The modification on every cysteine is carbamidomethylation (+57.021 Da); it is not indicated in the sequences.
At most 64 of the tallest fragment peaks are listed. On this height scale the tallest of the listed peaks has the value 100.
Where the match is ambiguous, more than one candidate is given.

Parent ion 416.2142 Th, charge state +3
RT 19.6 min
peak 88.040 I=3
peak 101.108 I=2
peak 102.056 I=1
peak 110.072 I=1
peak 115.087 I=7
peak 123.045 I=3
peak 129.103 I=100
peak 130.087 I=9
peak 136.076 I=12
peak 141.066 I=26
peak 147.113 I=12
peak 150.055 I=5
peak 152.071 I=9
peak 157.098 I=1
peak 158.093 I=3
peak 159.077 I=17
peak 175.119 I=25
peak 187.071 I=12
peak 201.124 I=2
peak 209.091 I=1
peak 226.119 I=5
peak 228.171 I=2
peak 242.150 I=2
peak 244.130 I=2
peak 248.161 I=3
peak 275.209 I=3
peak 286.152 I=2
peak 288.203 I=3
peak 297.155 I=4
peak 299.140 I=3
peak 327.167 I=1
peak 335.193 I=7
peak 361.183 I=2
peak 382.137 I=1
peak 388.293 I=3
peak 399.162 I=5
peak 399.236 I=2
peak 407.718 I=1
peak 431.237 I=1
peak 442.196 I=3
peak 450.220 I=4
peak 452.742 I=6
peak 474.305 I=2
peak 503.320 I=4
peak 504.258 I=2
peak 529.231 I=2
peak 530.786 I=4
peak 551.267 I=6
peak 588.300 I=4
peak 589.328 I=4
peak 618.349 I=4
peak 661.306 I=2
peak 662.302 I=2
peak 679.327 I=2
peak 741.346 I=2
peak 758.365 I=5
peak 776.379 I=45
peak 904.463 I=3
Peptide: ADGVKPQTN[Deamidated]STK - 0.99
Modified residues: deamidation on N9 | Molecular formula: C51H87N15O21 | Monoisotopic mass: 1245.6201 Da | Share of listed intensity explained: 61% | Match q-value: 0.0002 | Protein: Calcium/calmodulin-dependent protein kinase type II subunit beta (Camk2b, P28652) | Precursor neutral mass: 1245.621 Da
Peak labels: 88.04 D immonium; 101.11 K immonium; 129.10 y1-H2O; 130.09 y1-NH3; 147.11 y1; 159.08 a2; 187.07 b2; 248.16 y2; 327.17 int. PQT; 335.19 y3; 442.20 int. PQTN[Deamidated]; 450.22 y4; 452.74 y8²⁺; 530.79 y10²⁺; 551.27 y5; 588.30 y11²⁺; 662.30 y6-NH3; 679.33 y6; 758.37 y7-H2O; 776.38 y7

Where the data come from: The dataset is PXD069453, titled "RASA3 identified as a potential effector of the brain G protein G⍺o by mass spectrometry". The sample analysed here came from Mus musculus. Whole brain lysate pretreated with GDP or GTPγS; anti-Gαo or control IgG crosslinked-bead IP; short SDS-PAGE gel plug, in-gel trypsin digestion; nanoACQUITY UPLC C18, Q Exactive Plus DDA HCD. Sample details: material: whole brain lysate immunoprecipitate; treatment: anti-Gαo IP, GTPγS; dose: 100 µM nucleotide; extract: gel plug in-gel tryptic digest. The digestion used trypsin. Spectra were acquired on Q Exactive Plus.